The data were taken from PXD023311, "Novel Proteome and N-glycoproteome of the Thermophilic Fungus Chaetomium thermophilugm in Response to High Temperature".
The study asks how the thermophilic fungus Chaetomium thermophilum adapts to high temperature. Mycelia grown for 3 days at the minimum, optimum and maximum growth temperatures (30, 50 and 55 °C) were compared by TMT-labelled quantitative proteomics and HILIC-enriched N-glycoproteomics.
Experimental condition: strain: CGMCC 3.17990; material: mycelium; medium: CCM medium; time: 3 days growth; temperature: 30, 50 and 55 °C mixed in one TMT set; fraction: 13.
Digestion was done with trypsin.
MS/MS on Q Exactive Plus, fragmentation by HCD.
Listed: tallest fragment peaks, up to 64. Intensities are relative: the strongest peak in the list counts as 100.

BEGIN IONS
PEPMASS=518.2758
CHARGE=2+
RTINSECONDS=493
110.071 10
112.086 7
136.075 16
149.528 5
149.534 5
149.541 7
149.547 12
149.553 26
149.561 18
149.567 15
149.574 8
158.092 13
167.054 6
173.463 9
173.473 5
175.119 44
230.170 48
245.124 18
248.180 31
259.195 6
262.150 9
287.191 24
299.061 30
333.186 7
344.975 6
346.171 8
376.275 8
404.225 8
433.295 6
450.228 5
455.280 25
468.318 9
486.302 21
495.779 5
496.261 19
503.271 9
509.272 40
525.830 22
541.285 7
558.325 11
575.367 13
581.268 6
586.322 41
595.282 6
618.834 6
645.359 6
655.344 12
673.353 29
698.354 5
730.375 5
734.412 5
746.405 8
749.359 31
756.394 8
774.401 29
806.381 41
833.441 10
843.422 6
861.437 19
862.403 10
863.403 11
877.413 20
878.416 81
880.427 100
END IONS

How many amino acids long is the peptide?
The peptide has 8 residues.

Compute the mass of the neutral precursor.
Mass (neutral) 1034.537 Da, computed as (m/z − 1.00728) × 2.

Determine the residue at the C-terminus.
Arginine, i.e. R.

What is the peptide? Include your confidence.
[TMT6plex]-GPAMSTSR (0.99)

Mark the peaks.
immonium R-NH3 (112.09), y1-NH3 (158.09), y1 (175.12), tag ion (230.17), y2-NH3 (245.12), a1 (259.20), y2 (262.15), b1 (287.19), y3-NH3 (346.17), y4 (450.23), b3 (455.28), precursor-H2O++ (509.27), a4 (558.33), y5 (581.27), b4 (586.32), a5 (645.36), b5-H2O (655.34), b5 (673.35), a6 (746.41), y7 (749.36), b6-H2O (756.39), b6 (774.40), a7 (833.44), b7-H2O (843.42), b7 (861.44)

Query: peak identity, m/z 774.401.
mz=774.401; ion=b6; description=the first 6 residues (GPAMST), charge 1+

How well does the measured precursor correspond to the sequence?
The calculated m/z comes out at 518.2764, for an error of -1.1 ppm.